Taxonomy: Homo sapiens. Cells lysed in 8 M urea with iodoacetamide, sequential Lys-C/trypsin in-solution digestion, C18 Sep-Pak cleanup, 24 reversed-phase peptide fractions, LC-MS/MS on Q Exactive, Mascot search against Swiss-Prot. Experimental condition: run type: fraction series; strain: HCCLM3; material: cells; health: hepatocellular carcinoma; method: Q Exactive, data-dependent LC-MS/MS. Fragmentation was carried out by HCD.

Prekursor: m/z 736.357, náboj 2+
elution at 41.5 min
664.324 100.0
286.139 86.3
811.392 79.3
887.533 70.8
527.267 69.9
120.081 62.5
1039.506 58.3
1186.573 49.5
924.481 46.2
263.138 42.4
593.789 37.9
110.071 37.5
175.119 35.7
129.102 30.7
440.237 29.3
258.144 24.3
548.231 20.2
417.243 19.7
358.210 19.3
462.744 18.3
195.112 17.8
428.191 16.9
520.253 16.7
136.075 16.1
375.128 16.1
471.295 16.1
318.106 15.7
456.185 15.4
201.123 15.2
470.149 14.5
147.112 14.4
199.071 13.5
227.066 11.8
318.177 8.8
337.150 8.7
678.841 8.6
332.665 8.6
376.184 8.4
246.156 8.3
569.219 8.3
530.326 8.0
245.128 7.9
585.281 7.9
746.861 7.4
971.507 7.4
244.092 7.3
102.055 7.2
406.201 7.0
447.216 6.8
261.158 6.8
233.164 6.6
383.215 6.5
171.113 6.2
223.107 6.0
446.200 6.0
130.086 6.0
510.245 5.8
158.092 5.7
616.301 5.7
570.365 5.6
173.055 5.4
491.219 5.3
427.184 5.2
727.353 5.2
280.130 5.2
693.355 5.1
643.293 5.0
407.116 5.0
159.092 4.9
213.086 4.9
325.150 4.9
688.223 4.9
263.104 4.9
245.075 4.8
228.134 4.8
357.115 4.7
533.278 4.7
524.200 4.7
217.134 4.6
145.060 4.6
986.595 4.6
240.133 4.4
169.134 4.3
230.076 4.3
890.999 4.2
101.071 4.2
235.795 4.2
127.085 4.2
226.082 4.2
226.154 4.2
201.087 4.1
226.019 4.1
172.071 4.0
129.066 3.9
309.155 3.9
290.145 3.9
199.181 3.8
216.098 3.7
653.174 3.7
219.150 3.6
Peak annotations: {"y1 +R": 175.119, "y2 +A": 246.156, "y3 +H": 383.215, "y4 +G": 440.237, "y5 +S": 527.267, "y6 +H": 664.324, "y6(2+)": 332.665, "y7 +F": 811.392, "y7(2+)": 406.201, "y8 +L": 924.481, "y8(2+)": 462.744, "y9 +D": 1039.506, "y9(2+)": 520.253, "y10 +F": 1186.573, "y10(2+)": 593.789, "y12(2+) +GI": 678.841, "b2 +DG": 173.055, "b3 +I": 286.139, "b5 +FD": 548.231, "y1-17": 158.092, "y5-17": 510.245, "y10-17(2+)": 585.281, "a2": 145.060, "a3": 258.144, "p-18(2+)": 727.353, "GI internal": 171.113, "IF-28 internal": 233.164, "IF internal": 261.158, "FD internal": 263.104, "IFD internal": 376.184, "imm. H": 110.071, "imm. F": 120.081}
Leading candidate: DGIFDLFHSGHAR, 0.99
Modified residues: none | Calculated mass: 1470.7004 Da | Bond coverage: 12 of 12 | Precursor neutral mass: 1470.699 Da | Stretches of unproven order: none